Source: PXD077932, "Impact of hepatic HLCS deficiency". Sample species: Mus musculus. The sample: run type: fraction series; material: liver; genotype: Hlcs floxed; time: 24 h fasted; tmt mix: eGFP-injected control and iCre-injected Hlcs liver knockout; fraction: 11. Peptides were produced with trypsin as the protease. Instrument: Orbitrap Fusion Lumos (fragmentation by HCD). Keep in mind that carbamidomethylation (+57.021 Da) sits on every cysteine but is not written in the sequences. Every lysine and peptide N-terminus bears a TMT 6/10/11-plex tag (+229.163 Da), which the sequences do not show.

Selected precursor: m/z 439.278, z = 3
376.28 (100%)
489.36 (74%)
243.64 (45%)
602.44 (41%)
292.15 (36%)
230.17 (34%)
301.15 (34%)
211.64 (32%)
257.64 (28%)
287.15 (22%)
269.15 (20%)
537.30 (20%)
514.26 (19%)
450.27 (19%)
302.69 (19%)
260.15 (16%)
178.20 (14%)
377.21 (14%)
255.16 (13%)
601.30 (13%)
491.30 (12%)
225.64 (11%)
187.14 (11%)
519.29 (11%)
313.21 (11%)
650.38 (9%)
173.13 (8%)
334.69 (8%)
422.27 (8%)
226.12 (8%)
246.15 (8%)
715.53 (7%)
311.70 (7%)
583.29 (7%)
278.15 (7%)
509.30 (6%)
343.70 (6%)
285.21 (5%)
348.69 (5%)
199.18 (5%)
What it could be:
#1 M[Oxidation]HSLLIK, probability 99%
Modified residues: oxidation on M1 | Molecular formula: C54[13C]8H108N12[15N]2O14S | Monoisotopic mass: 1314.8099 Da | Matched intensity: 60% | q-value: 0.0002 | Species: Mus musculus | Precursor neutral mass: 1314.812 Da
Explained peaks:
y1	376.28
y2	489.36
y3	602.44
b3-H2O^2	292.15
cleaved tag	230.17
b3^2	301.15
b2^2	257.64
b3-CH4SO	537.30
b2	514.26
b2-CH4SO	450.27
b1	377.21
b3	601.30
b4-CH4SO	650.38
y4	715.53
b3-H2O	583.29
b4-H2O^2	348.69